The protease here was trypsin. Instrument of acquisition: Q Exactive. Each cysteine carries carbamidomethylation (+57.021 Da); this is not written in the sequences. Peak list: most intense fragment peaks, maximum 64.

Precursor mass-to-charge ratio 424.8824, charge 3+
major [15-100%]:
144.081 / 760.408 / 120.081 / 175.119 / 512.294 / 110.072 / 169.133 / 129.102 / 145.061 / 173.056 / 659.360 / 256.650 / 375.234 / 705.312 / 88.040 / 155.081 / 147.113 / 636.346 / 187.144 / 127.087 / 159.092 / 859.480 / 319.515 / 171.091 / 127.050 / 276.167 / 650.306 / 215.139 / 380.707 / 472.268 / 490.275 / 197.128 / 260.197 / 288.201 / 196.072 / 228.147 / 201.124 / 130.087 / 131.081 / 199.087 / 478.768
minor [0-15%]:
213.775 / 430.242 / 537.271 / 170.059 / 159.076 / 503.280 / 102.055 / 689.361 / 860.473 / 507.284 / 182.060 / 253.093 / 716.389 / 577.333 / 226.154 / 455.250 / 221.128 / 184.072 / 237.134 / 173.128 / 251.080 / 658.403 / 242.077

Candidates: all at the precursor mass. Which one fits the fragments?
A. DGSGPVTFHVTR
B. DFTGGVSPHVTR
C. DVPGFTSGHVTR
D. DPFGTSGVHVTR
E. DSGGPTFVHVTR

A
Matching b and y ions: 13 for A, 6 for B, 5 for C, 5 for D and 9 for E.

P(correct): 0.99
Peak assignments: 175.119 is y1, 276.167 is y2, 375.234 is y3, 512.294 is y4, 256.650 is y4^2, 659.360 is y5, 760.408 is y6, 380.707 is y6^2, 859.480 is y7, 430.242 is y7^2, 478.768 is y8^2, 507.284 is y9^2, 173.056 is b2, 242.077 is b3-H2O, 88.040 is a1, 145.061 is a2, 127.087 is int(GP-CO), 155.081 is int(GP), 169.133 is int(PV-CO), 173.128 is int(VT-CO), 197.128 is int(PV), 201.124 is int(VT), 237.134 is int(HV), 110.072 is imm. H, 120.081 is imm. F